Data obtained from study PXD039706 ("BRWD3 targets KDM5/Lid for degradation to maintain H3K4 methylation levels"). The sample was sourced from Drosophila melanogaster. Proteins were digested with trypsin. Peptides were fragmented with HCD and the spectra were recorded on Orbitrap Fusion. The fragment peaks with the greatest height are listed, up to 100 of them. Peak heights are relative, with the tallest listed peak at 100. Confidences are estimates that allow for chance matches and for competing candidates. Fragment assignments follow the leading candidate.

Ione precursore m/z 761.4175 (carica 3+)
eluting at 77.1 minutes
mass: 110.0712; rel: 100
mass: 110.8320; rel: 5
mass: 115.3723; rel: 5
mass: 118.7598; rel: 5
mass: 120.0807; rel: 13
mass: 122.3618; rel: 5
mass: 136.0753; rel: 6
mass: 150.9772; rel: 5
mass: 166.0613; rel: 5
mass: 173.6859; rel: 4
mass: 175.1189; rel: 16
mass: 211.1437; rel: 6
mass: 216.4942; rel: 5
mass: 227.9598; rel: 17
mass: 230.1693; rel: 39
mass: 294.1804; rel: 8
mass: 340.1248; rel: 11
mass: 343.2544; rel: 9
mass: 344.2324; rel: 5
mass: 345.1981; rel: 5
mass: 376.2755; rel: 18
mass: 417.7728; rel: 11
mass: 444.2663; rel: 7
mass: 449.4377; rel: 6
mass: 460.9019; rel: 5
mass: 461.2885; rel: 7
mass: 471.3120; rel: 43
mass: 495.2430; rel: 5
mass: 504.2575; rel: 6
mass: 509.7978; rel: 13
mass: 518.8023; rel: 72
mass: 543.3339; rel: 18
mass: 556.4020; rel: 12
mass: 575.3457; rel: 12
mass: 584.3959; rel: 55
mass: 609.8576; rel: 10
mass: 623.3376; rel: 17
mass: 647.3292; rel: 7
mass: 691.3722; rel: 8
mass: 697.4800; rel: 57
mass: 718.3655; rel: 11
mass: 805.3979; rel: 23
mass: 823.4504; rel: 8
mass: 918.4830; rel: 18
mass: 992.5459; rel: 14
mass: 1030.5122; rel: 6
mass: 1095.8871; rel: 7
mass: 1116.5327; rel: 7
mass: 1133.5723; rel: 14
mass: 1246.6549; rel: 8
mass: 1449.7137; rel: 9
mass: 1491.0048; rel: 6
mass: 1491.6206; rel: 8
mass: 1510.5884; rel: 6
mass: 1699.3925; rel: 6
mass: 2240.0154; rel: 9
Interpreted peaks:
  175.1189 y1 +R
  647.3292 y6
  718.3655 y7 +A
  805.3979 y8 +S
  918.4830 y9 +I
  1133.5723 y11 +SQ
  1246.6549 y12 +L
  343.2544 b1 +[+229.1629]-L
  471.3120 b2 +Q
  584.3959 b3 +I
  697.4800 b4 +I
  417.7728 b5²⁺ +H
  461.2885 b6²⁺ +S
  518.8023 b7²⁺ +D
  575.3457 b8²⁺ +L
  509.7978 b7-H2O²⁺
  609.8576 b9-H2O²⁺
  556.4020 a3
  340.1248 int. HSD
  110.0712 Imm-H
  230.1693 cleaved tag
Best hit: [+229.1629]-LQIIHSDLSQISAAC[+57.0215]GLAR
Chance of being right: 0.99
Chemical formula: C95[13C]4H169N28[15N]O30S
Theoretical neutral mass: 2281.2415 Da
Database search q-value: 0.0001
Protein match: Translin (trsn, Q7JVK6)
Protein positions: 45-63
Order not shown by the fragments: S9-Q10, A14-A18